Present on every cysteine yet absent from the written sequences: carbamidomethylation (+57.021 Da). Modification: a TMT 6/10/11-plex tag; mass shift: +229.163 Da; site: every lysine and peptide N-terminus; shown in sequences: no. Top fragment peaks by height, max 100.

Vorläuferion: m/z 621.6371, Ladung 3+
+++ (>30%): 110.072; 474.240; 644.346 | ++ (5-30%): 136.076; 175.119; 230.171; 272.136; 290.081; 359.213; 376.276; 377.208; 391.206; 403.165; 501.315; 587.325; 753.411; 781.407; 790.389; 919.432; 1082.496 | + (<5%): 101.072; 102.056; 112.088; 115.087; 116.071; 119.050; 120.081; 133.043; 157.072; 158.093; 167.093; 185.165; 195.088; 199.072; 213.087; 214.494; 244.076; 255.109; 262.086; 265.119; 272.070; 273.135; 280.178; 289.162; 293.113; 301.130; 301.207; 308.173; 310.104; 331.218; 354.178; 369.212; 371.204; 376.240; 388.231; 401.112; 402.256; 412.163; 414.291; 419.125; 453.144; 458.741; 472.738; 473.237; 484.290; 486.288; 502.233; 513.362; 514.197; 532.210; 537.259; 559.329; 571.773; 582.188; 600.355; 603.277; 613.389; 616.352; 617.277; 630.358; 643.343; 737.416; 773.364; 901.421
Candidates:
  EDLGHYECELVNR - firm
Modified residues: only the fixed ones
Calculated mass: 1861.8832 Da
Share of listed intensity explained: 86%
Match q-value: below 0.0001
Taxon: Mus musculus
Precursor neutral mass: 1861.889 Da
Order not fixed by the main ion series: none
Peak annotations: immonium E 102.056; immonium H 110.072; immonium R-NH3 112.088; immonium C(cam) 133.043; immonium Y 136.076; y1-NH3 158.093; internal GH-CO 167.093; y1 175.119; internal GH 195.088; whole tag 230.171; internal EC-CO 262.086; internal YE-CO 265.119; internal EC-H2O 272.070; y2-NH3 272.136; internal HY-CO 273.135; y2 289.162; internal EC 290.081; internal YE 293.113; internal HY 301.130; internal LGH 308.173; a1 331.218; b1 359.213; y3-NH3 371.204; y3 388.231; b5(2+) 391.206; internal ECE-H2O 401.112; internal CEL 403.165; internal ECE 419.125; internal YEC 453.144; b6(2+) 472.738; b2 474.240; y4-NH3 484.290; y4 501.315; y12(3+) 502.233; internal ECEL 532.210; b7(2+) 537.259; a3 559.329; internal YECE 582.188; b3 587.325; a4 616.352; b8(2+) 617.277; y5 630.358; b4 644.346; a5 753.411; y6-NH3 773.364; b5 781.407; y6 790.389; y7-H2O 901.421; y7 919.432; y8 1082.496

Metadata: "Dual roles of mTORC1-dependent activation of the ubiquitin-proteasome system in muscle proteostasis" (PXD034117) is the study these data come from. Organism of origin: Mus musculus. Experimental condition: material: skeletal muscle. The proteins underwent trypsin digestion. Instrument = Q Exactive HF.